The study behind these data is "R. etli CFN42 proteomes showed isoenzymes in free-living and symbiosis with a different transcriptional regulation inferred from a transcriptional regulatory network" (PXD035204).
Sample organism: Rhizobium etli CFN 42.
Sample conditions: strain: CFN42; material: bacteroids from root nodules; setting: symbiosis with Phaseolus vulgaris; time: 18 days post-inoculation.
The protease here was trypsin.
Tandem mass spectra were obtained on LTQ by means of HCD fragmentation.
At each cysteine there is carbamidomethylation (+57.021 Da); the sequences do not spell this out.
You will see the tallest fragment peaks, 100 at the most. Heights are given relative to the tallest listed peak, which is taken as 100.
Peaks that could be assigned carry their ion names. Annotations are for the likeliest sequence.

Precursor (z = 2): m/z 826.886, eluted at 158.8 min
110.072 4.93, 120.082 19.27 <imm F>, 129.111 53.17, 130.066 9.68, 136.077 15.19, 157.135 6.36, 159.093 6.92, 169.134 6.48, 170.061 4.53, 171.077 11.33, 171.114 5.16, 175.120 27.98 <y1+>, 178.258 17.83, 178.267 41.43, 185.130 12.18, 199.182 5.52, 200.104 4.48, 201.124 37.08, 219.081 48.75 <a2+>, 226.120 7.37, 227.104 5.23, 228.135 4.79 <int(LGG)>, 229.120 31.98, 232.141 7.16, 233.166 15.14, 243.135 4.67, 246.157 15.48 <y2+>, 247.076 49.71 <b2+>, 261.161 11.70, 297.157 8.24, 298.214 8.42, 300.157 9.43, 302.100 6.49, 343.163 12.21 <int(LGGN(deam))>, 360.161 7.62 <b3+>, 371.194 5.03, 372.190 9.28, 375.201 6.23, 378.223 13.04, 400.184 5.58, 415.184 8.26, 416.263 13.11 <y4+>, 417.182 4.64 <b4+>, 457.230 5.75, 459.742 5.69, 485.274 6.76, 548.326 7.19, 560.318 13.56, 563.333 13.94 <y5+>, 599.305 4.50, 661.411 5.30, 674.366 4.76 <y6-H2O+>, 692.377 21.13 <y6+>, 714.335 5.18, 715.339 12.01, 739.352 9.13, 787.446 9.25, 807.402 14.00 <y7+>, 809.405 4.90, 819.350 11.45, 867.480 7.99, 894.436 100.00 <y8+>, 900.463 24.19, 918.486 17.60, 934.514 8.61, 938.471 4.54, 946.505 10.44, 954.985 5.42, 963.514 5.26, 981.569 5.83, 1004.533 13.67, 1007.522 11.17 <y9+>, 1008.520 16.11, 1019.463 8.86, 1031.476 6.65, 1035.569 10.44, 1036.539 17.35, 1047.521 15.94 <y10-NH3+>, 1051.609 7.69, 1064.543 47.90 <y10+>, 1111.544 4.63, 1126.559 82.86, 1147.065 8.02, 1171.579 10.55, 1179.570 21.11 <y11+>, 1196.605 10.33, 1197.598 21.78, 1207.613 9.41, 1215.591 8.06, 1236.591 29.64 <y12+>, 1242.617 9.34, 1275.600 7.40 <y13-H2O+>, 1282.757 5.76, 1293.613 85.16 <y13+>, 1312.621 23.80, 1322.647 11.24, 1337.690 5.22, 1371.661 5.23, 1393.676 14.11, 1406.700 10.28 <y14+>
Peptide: DMLGGN(deam)GISDEFGIAR
Probability: 0.99
Molecular formula: C69H109N19O26S | Calculated monoisotopic mass: 1651.7512 Da | Share of listed intensity explained: 39% | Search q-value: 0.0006 | Organism: Rhizobium etli